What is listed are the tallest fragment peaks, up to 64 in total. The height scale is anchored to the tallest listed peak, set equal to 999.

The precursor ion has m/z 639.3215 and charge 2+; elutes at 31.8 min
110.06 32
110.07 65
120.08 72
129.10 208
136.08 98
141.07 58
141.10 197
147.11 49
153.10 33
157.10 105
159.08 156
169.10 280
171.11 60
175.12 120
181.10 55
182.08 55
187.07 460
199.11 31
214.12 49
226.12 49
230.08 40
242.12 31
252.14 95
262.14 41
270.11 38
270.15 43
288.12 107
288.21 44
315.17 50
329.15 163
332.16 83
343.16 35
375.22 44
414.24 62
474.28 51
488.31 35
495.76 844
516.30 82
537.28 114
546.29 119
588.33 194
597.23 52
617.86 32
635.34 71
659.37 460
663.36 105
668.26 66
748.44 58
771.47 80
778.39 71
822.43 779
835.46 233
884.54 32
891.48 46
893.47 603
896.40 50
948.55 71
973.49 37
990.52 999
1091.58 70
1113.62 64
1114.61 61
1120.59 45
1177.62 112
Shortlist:
- GETPAYANWLR (0.99)
PTMs: none
Calculated monoisotopic mass: 1276.6200 Da
Error: +6.6 ppm
Source protein: Branched-chain-amino-acid aminotransferase (ilvE, A0A4P6HRL7)
Protein positions: 294-304
Precursor neutral mass: 1276.628 Da
Order not shown by the fragments: G1-E2
Ions assigned:
175.12 → y1
288.21 → y2
474.28 → y3
588.33 → y4
659.37 → y5
822.43 → y6
893.47 → y7
990.52 → y8
495.76 → y8^2+
1091.58 → y9
546.29 → y9^2+
187.07 → b2
288.12 → b3
973.49 → y8-NH3
537.28 → y9-H2O^2+
270.11 → b3-H2O
159.08 → a2
141.10 → internal PA-CO
169.10 → internal PA
171.11 → internal TP-CO
181.10 → internal TP-H2O
199.11 → internal TP
252.14 → internal TPA-H2O
270.15 → internal TPA
332.16 → internal PAY
136.08 → Y immonium
Probably co-isolated: VGGDISIM[+15.9949]LLDK [z=2] - y1 147.11, b2 157.10, b3 214.12, y2 262.14, b4 329.15, y3 375.22, y4 488.31, y7 835.46, y8 948.55, y10 1120.59, y11 1177.62

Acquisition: Recorded for this sample: material: cells; genotype: wild type; treatment: electron donor: methanol; dose: 20 mM; medium: sulfate basal medium with cobalt and vitamin B12; time: mid-exponential phase. Digestion was done with trypsin. Fragmentation was carried out by HCD, with Orbitrap Exploris 480 as the instrument.